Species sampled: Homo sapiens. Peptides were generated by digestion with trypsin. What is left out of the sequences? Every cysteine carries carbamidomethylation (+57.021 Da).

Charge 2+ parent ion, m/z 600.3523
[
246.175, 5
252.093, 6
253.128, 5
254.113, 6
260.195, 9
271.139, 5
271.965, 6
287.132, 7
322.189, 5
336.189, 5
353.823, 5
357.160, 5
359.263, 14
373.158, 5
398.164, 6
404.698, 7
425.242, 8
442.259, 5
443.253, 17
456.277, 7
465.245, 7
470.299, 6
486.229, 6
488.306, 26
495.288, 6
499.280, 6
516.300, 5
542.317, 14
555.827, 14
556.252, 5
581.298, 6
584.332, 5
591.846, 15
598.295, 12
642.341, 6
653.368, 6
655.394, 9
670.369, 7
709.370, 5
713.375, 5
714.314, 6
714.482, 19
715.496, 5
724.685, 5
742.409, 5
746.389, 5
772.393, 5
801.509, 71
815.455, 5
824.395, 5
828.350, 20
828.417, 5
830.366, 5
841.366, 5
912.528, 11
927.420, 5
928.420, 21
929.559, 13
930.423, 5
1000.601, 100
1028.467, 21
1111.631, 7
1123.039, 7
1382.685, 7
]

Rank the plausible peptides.
AQAQSILEVLK, 0.99

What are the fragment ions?
| m/z | ion |
|---|---|
| 253.128 | b3-H2O |
| 254.113 | b3-NH3 |
| 260.195 | y2 |
| 271.139 | b3 |
| 287.132 | int. AQS |
| 359.263 | y3 |
| 456.277 | y8-H2O++ |
| 470.299 | y4-H2O |
| 486.229 | b5 |
| 488.306 | y4 |
| 555.827 | y10-H2O++ |
| 581.298 | b6-H2O |
| 801.509 | y7 |
| 912.528 | y8-NH3 |
| 929.559 | y8 |
| 1000.601 | y9 |
| 1111.631 | y10-NH3 |

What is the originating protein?
Zinc finger ZZ-type and EF-hand domain-containing protein 1 (ZZEF1, O43149), residues 1583 to 1593.

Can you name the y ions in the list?
y2, y3, y4, y7, y8 and y9.